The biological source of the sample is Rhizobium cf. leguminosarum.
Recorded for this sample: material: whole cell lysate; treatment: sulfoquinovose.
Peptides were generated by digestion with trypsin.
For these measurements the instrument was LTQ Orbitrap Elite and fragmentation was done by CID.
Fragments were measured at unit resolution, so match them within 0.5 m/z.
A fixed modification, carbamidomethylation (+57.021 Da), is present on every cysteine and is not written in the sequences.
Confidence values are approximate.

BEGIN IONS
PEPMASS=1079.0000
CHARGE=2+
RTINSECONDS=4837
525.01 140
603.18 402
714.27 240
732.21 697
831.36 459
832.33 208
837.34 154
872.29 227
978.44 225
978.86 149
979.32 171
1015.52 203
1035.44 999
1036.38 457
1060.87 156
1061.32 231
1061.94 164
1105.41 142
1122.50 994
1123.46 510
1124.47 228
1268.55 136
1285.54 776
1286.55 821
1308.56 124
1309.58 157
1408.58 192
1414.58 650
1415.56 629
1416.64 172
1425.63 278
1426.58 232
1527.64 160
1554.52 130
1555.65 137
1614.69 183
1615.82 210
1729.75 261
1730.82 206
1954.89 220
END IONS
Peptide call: EANIDSLEYSGFVEGNDLGK
Chance of being right: 99%
PTMs: none
Chemical formula: C93H141N23O36
Monoisotopic mass: 2155.9910 Da
Mass error: -2.6 ppm
Intensity explained: 76%
Cleavages seen: 11 of 19
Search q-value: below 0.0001
Observed mass: 2155.985 Da
Interpreted peaks: 603.18 is y6; 714.27 is y7-H2O; 732.21 is y7; 831.36 is y8; 832.33 is y8+i; 872.29 is b8; 978.44 is y9; 978.86 is y18²⁺; 1035.44 is y10 or b9; 1105.41 is b10-NH3; 1122.50 is y11; 1123.46 is y11+i; 1268.55 is y12-NH3; 1285.54 is y12; 1308.56 is b12-H2O; 1309.58 is b12-NH3; 1408.58 is b13-NH3; 1414.58 is y13; 1415.56 is y13+i; 1425.63 is b13; 1426.58 is b13+i; 1527.64 is y14; 1554.52 is b14; 1555.65 is b14+i; 1614.69 is y15; 1615.82 is y15+i; 1729.75 is y16; 1730.82 is y16+i